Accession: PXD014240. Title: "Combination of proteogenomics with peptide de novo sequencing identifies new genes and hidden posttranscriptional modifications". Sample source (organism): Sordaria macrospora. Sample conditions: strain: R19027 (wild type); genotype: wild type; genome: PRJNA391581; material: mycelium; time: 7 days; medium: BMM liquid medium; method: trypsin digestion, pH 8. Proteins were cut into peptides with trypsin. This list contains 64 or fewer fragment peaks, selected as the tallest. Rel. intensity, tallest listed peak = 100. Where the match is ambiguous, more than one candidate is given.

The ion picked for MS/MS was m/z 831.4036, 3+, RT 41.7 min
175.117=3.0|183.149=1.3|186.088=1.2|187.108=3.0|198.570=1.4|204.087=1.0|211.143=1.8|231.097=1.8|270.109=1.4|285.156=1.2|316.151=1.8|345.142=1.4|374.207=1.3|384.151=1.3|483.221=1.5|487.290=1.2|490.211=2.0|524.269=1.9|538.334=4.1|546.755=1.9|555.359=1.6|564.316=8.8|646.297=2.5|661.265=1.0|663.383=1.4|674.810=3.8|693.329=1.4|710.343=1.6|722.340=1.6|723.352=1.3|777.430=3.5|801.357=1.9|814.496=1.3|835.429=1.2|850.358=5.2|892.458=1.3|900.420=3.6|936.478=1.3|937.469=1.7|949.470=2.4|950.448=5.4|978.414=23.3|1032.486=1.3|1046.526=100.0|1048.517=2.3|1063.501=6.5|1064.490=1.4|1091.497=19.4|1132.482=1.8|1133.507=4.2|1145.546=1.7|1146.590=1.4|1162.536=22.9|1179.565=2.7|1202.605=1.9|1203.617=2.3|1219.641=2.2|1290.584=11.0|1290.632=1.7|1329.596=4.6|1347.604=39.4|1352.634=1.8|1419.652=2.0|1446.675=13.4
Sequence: SVEMHHEQLAQGVPGDNVGFNVK
Match probability: 0.99
Could also be: n/a
Precursor error: -1.0 ppm
Peak assignments:
  1046.526 y10
  1347.604 b12
  978.414 b8
  1162.536 b10
  1091.497 b9
  1446.675 b13
  1290.584 b11
  564.316 y5
  1063.501 a9
  850.358 b7
  1329.596 b12-18
  777.430 y7
  187.108 b2
  949.470 y9
  1203.617 y12 isotope
  1202.605 y12
  316.151 b3
  483.221 internal PGDNV
  270.109 internal PGD
  663.383 y6
  892.458 y8
  384.151 internal PGDN
  186.088 internal QG
  285.156 internal QGV